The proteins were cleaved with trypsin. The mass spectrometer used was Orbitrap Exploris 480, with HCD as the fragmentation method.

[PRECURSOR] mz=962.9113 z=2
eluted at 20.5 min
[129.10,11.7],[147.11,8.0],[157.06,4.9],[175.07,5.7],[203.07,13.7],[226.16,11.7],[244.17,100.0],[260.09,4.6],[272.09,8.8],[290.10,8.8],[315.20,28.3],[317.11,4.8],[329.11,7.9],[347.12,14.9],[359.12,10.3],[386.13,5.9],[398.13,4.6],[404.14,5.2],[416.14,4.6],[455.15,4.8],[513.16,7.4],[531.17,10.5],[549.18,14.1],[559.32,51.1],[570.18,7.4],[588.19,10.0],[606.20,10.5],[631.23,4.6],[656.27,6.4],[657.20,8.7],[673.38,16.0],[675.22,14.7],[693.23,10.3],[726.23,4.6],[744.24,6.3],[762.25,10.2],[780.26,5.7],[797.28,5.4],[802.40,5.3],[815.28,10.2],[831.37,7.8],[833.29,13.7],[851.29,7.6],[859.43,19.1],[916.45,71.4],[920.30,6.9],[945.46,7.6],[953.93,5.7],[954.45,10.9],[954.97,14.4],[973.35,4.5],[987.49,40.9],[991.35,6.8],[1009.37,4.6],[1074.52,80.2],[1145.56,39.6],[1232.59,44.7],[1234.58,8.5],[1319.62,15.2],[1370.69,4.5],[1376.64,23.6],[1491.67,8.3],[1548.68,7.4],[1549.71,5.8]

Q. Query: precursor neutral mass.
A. 1923.808 Da, obtained as 2 × (m/z − 1.00728).

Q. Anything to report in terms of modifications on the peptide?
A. No modification to report.

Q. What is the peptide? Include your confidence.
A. SDSSGDGSSASAGGENPFAPK
Match confidence: very high

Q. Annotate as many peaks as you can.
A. 129.10 -> y1-H2O; 147.11 -> y1; 175.07 -> a2; 203.07 -> b2; 226.16 -> y2-H2O; 244.17 -> y2; 260.09 -> internal SGD; 272.09 -> b3-H2O; 290.10 -> b3; 315.20 -> y3; 317.11 -> internal SGDG; 347.12 -> internal DSSG; 359.12 -> b4-H2O; 416.14 -> b5-H2O; 531.17 -> b6-H2O; 549.18 -> b6; 559.32 -> y5; 588.19 -> b7-H2O; 606.20 -> b7; 675.22 -> b8-H2O; 693.23 -> b8; 762.25 -> b9-H2O; 780.26 -> b9; 802.40 -> y7; 833.29 -> b10-H2O; 851.29 -> b10; 859.43 -> y8; 916.45 -> y9; 987.49 -> y10; 991.35 -> b12-H2O; 1009.37 -> b12; 1074.52 -> y11; 1145.56 -> y12; 1232.59 -> y13; 1319.62 -> y14; 1376.64 -> y15; 1491.67 -> y16; 1548.68 -> y17

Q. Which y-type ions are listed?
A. y1, y2, y3, y5, y7, y8, y9, y10, y11, y12, y13, y14, y15, y16 and y17.

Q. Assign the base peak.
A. That's y2 at m/z 244.17, in other words the last 2 residues (PK), charge 1+.